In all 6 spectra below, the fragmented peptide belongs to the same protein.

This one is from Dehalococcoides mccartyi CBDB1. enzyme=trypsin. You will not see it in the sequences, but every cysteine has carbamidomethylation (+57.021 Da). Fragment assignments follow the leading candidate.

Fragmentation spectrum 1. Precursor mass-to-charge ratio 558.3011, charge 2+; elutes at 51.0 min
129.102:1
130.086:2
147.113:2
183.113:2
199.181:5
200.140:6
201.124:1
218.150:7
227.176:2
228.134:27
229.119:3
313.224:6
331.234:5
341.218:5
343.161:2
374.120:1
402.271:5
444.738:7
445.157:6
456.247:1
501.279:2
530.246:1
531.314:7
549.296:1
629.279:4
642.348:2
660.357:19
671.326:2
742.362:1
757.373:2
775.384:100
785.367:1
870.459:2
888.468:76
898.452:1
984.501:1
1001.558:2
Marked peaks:
| m/z | ion |
|---|---|
| 147.113 | y1 |
| 218.150 | y2 |
| 331.234 | y3 |
| 402.271 | y4 |
| 531.314 | y5 |
| 660.357 | y6 |
| 775.384 | y7 |
| 888.468 | y8 |
| 444.738 | y8++ |
| 1001.558 | y9 |
| 501.279 | y9++ |
| 228.134 | b3 |
| 341.218 | b4 |
| 456.247 | b5 |
| 785.367 | b8 |
| 898.452 | b9 |
| 129.102 | y1-H2O |
| 130.086 | y1-NH3 |
| 201.124 | y2-NH3 |
| 313.224 | y3-H2O |
| 642.348 | y6-H2O |
| 757.373 | y7-H2O |
| 870.459 | y8-H2O |
| 200.140 | a3 |
| 549.296 | precursor-H2O++ |
| 199.181 | internal II-CO |
| 227.176 | internal II |
| 229.119 | internal ID |
| 374.120 | internal DEE |
| 445.157 | internal DEEA |
Peptide call: GGIIDEEALAK
Est. probability: 99%

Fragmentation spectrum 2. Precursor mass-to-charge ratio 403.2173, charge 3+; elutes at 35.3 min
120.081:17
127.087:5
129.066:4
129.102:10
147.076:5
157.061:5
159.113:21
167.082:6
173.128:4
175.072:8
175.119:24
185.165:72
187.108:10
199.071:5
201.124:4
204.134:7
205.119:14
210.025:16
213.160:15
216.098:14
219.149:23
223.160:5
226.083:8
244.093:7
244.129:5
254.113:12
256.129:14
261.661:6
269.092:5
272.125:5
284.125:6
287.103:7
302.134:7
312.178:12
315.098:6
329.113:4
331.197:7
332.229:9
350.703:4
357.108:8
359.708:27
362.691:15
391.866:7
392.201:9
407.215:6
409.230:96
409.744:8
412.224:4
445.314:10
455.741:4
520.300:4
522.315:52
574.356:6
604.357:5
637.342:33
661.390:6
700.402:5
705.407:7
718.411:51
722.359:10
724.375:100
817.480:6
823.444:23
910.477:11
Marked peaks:
| m/z | ion |
|---|---|
| 204.134 | y2 |
| 332.229 | y3 |
| 445.314 | y4 |
| 223.160 | y4++ |
| 574.356 | y5 |
| 661.390 | y6 |
| 331.197 | y6++ |
| 718.411 | y7 |
| 359.708 | y7++ |
| 817.480 | y8 |
| 244.093 | b2 |
| 129.102 | y1-H2O |
| 187.108 | y2-NH3 |
| 700.402 | y7-H2O |
| 350.703 | y7-H2O++ |
| 226.083 | b2-H2O |
| 216.098 | a2 |
| 244.129 | internal VGS |
| 120.081 | imm F |
Peptide call: NEFVGSELKGK
Est. probability: 99%

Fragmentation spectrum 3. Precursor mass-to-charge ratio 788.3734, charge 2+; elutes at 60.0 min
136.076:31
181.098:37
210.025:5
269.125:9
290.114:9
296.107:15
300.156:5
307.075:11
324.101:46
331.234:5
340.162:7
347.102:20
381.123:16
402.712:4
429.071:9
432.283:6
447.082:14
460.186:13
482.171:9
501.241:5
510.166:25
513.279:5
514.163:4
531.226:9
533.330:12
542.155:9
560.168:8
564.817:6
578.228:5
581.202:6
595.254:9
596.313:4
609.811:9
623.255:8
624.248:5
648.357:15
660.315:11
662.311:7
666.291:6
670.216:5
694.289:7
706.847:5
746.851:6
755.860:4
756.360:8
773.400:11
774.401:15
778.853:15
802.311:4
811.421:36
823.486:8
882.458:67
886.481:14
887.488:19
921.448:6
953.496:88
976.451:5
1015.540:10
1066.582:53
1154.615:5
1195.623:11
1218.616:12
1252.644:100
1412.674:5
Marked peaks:
| m/z | ion |
|---|---|
| 331.234 | y3 |
| 432.283 | y4 |
| 533.330 | y5 |
| 648.357 | y6 |
| 811.421 | y7 |
| 882.458 | y8 |
| 953.496 | y9 |
| 1066.582 | y10 |
| 1195.623 | y11 |
| 1252.644 | y12 |
| 1412.674 | y13 |
| 706.847 | y13++ |
| 324.101 | b2 |
| 381.123 | b3 |
| 510.166 | b4 |
| 623.255 | b5 |
| 694.289 | b6 |
| 296.107 | a2 |
| 482.171 | a4 |
| 595.254 | a5 |
| 666.291 | a6 |
| 300.156 | internal GEL |
| 347.102 | internal CGE |
| 460.186 | internal CGEL |
| 136.076 | imm Y |
Peptide call: YCGELAAYDTTALK
Est. probability: 99%

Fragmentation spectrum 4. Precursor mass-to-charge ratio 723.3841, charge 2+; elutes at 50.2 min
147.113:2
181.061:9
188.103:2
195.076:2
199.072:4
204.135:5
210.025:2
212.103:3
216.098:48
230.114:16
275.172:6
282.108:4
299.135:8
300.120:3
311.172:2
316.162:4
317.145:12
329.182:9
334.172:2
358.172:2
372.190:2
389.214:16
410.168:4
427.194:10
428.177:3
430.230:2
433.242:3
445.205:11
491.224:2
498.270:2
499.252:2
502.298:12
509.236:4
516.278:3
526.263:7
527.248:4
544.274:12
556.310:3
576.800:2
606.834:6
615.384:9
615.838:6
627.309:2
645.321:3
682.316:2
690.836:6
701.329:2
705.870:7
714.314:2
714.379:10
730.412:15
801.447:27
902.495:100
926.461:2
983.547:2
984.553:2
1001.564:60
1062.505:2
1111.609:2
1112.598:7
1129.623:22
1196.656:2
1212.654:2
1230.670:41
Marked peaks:
| m/z | ion |
|---|---|
| 147.113 | y1 |
| 204.135 | y2 |
| 275.172 | y3 |
| 389.214 | y4 |
| 502.298 | y5 |
| 615.384 | y6 |
| 730.412 | y7 |
| 801.447 | y8 |
| 902.495 | y9 |
| 1001.564 | y10 |
| 1129.623 | y11 |
| 1230.670 | y12 |
| 615.838 | y12++ |
| 216.098 | b2 |
| 317.145 | b3 |
| 445.205 | b4 |
| 544.274 | b5 |
| 645.321 | b6 |
| 372.190 | y4-NH3 |
| 983.547 | y10-H2O |
| 1111.609 | y11-H2O |
| 1112.598 | y11-NH3 |
| 556.310 | y11-H2O++ |
| 1212.654 | y12-H2O |
| 606.834 | y12-H2O++ |
| 199.072 | b2-NH3 |
| 299.135 | b3-H2O |
| 300.120 | b3-NH3 |
| 427.194 | b4-H2O |
| 428.177 | b4-NH3 |
| 526.263 | b5-H2O |
| 527.248 | b5-NH3 |
| 627.309 | b6-H2O |
| 926.461 | b9-H2O |
| 188.103 | a2 |
| 516.278 | a5 |
| 714.379 | precursor-H2O++ |
| 212.103 | internal QT-H2O |
| 230.114 | internal QT |
| 311.172 | internal TQV-H2O |
| 329.182 | internal TQV |
| 358.172 | internal QTQ |
| 430.230 | internal TQVT |
Peptide call: SQTQVTADIINAGK
Est. probability: 99%

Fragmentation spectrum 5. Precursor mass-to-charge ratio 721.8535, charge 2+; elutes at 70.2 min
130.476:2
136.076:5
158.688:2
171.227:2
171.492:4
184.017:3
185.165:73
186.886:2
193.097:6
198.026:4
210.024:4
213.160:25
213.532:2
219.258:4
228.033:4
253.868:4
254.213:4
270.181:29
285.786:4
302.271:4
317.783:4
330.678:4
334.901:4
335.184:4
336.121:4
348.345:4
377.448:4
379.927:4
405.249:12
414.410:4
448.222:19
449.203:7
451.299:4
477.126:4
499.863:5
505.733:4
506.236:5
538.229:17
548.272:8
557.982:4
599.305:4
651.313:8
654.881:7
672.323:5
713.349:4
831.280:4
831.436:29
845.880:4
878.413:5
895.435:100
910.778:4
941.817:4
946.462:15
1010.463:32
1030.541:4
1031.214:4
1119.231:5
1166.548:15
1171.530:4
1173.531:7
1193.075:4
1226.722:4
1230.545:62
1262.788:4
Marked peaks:
| m/z | ion |
|---|---|
| 538.229 | y4 |
| 651.313 | y5 |
| 895.435 | y7 |
| 448.222 | y7++ |
| 1010.463 | y8 |
| 505.733 | y8++ |
| 1173.531 | y9 |
| 1230.545 | y10 |
| 672.323 | y11++ |
| 213.160 | b2 |
| 270.181 | b3 |
| 548.272 | b5 |
| 831.436 | y7-CH4SO |
| 878.413 | y7-NH3 |
| 946.462 | y8-CH4SO |
| 1166.548 | y10-CH4SO |
| 185.165 | a2 |
| 336.121 | internal GYD |
| 449.203 | internal IGYD |
| 136.076 | imm Y |
| 506.236 | y8++ isotope |
Peptide call: VIGYDPFISM[+15.9949]ER
Est. probability: 99%

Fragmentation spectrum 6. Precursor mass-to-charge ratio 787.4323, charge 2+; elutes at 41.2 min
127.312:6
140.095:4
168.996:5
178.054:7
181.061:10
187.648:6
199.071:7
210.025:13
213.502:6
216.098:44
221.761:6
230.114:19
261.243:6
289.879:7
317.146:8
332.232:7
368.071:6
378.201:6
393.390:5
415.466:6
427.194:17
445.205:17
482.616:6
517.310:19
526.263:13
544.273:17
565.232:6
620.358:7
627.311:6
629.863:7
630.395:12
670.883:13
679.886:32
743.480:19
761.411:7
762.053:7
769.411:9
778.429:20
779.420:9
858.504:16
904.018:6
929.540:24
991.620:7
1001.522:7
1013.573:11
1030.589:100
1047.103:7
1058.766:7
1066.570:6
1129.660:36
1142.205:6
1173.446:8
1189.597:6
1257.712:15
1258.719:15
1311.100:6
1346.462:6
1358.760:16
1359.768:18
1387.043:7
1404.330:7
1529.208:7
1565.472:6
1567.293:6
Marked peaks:
| m/z | ion |
|---|---|
| 332.232 | y3 |
| 517.310 | y5 |
| 630.395 | y6 |
| 743.480 | y7 |
| 858.504 | y8 |
| 929.540 | y9 |
| 1030.589 | y10 |
| 1129.660 | y11 |
| 1257.712 | y12 |
| 1358.760 | y13 |
| 679.886 | y13++ |
| 216.098 | b2 |
| 317.146 | b3 |
| 445.205 | b4 |
| 544.273 | b5 |
| 1013.573 | y10-NH3 |
| 620.358 | y12-H2O++ |
| 670.883 | y13-H2O++ |
| 199.071 | b2-NH3 |
| 427.194 | b4-H2O |
| 526.263 | b5-H2O |
| 627.311 | b6-H2O |
| 778.429 | precursor-H2O++ |
| 230.114 | internal QT |
| 1258.719 | y12 isotope |
| 1359.768 | y13 isotope |
Peptide call: SQTQVTADIINAGKK
Est. probability: 99%

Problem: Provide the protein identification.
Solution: D-3-phosphoglycerate dehydrogenase (serA, A0A916KM34).

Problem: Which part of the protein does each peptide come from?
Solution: SQTQVTADIINAGK (49-62), SQTQVTADIINAGKK (49-63), NEFVGSELKGK (130-140), VIGYDPFISMER (165-176), GGIIDEEALAK (231-241), YCGELAAYDTTALK (352-365).

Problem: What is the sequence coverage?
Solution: Covered: 63 of 526 residues = 12%.